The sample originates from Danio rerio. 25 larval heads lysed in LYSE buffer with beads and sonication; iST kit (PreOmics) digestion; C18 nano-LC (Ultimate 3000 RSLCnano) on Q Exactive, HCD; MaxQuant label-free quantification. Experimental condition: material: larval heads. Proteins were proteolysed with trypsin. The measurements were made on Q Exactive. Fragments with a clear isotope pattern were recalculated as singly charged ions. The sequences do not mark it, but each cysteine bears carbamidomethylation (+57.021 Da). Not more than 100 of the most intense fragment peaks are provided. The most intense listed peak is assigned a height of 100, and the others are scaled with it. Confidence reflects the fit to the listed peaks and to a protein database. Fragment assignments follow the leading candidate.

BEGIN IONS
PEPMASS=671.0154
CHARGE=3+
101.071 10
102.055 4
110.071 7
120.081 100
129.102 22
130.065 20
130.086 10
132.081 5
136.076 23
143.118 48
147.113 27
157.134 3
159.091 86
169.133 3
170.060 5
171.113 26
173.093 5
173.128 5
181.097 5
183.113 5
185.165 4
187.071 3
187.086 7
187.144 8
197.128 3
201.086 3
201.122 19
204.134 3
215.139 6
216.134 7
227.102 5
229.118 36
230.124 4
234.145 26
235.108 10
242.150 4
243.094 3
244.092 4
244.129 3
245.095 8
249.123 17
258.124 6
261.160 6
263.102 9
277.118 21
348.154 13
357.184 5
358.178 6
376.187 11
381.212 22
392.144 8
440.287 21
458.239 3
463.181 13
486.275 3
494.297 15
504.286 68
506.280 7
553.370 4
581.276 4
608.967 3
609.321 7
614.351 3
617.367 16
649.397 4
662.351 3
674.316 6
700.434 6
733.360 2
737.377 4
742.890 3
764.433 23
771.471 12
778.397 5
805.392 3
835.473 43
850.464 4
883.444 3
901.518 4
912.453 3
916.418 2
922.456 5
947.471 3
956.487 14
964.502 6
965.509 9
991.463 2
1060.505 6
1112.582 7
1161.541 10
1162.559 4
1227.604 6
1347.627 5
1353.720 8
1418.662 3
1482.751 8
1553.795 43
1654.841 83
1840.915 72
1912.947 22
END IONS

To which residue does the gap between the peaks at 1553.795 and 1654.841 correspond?
Measured gap 101.046 versus residue mass 101.048: a match to threonine (T).

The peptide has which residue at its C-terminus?
Lysine (K).

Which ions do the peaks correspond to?
* 147.113 = y1+ +K
* 234.145 = y2+ +S
* 381.212 = y3+ +F
* 494.297 = y4+ +I
* 609.321 = y5+ +D
* 737.377 = y6+ +Q
* 850.464 = y7+ +I
* 1353.720 = y11+
* 1482.751 = y12+ +E
* 1553.795 = y13+ +A
* 1654.841 = y14+ +T
* 1840.915 = y15+ +W
* 956.487 = y16++ +A
* 171.113 = b2+ +VA
* 458.239 = b4+ +WT
* 129.102 = y1-H2O+
* 130.086 = y1-NH3+
* 216.134 = y2-H2O+
* 912.453 = y15-NH3++
* 947.471 = y16-H2O++
* 143.118 = a2+
* 173.093 = TA internal
* 201.086 = AE internal
* 201.122 = DI-CO internal
* 229.118 = DI internal
* 235.108 = FS internal
* 242.150 = IQ internal
* 244.092 = QD internal
* 258.124 = AW internal
* 261.160 = FI internal
* 376.187 = DIF internal
* 101.071 = immonium Q
* 102.055 = immonium E
* 120.081 = immonium F
* 159.091 = immonium W

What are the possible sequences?
VAWTAEERAFIQDIFSK
Chance of being right: 0.99